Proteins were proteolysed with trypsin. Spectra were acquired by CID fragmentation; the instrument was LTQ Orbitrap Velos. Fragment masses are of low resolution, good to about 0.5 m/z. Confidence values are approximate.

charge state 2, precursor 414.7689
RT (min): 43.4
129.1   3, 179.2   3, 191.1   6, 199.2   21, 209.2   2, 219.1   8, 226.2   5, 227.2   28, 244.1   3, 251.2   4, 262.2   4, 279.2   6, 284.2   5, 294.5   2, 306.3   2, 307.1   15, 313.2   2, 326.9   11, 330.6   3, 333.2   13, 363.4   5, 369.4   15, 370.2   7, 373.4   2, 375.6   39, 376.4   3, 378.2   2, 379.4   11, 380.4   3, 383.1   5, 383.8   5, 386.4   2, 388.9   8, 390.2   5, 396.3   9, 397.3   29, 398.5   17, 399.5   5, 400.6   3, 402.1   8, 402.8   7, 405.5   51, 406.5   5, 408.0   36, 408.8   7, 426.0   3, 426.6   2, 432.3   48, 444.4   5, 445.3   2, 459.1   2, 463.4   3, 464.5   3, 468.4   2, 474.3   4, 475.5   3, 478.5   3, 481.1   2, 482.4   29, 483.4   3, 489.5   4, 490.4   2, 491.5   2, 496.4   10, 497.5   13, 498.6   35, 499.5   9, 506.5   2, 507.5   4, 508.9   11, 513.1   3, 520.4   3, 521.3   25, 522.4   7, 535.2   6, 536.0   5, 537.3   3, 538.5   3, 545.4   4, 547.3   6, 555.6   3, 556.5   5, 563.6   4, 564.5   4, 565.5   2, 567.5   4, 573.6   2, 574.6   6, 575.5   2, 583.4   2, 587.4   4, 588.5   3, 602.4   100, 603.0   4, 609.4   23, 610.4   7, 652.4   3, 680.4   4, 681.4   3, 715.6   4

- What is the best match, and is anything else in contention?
  LLGIVASR (99%)

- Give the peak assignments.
  a2 = 199.2 | b2-H2O = 209.2 | b2 = 227.2 | y2-H2O = 244.1 | y2 = 262.2 | b3 = 284.2 | y3 = 333.2 | a4 = 369.4 | b4-H2O = 379.4 | b4-H2O isotope = 380.4 | b4 = 397.3 | prec-H2O++ = 405.5 | y4 = 432.3 | b5 = 496.4 | y5 = 545.4 | b6 = 567.5 | y6 = 602.4 | y7 = 715.6

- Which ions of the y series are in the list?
  y2, y3, y4, y5, y6 and y7.

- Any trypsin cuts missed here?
  There are none.

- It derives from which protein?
  Inositol-5'-monophosphate dehydrogenase (IMP dehydrogenase) (IMPDH) (IMPD) (guaB, Q185K9), residues 143 to 150.